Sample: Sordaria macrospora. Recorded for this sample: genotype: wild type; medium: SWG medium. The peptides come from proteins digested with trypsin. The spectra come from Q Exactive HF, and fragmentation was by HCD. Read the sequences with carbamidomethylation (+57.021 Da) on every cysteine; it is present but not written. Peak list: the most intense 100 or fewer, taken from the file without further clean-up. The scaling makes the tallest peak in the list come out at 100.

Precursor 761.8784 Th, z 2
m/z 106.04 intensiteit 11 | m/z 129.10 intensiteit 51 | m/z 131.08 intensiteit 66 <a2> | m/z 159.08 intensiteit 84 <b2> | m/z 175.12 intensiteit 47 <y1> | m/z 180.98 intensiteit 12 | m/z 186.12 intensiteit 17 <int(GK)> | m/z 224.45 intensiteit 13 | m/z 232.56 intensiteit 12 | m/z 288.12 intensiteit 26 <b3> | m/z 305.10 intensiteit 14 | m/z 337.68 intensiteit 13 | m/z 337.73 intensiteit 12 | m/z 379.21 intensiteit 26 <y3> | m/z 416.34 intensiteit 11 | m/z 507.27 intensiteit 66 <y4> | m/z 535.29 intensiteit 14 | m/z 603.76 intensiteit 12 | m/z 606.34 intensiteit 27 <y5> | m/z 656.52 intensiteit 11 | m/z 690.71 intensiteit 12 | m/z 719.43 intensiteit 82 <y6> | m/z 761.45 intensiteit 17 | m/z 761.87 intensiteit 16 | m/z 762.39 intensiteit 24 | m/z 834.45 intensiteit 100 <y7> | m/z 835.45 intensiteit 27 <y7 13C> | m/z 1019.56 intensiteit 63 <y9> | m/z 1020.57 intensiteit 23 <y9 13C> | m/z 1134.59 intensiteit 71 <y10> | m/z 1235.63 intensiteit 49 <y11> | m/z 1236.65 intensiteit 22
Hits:
  SAETDGKDLVQGFR, confident
PTMs: none
Formula: C64H103N19O24
Theoretical neutral mass: 1521.7423 Da
Explained intensity: 74%
Backbone bonds with an ion: 10 of 13
Protein: Large ribosomal subunit protein uL4 C-terminal domain-containing protein (SMACR_02606, A0A8S9A057)
Location: 212-225
Organism: Sordaria macrospora
Specificity: one end was not made by the enzyme
Order taken from the database: S1-A2, G6-K7, G12-F13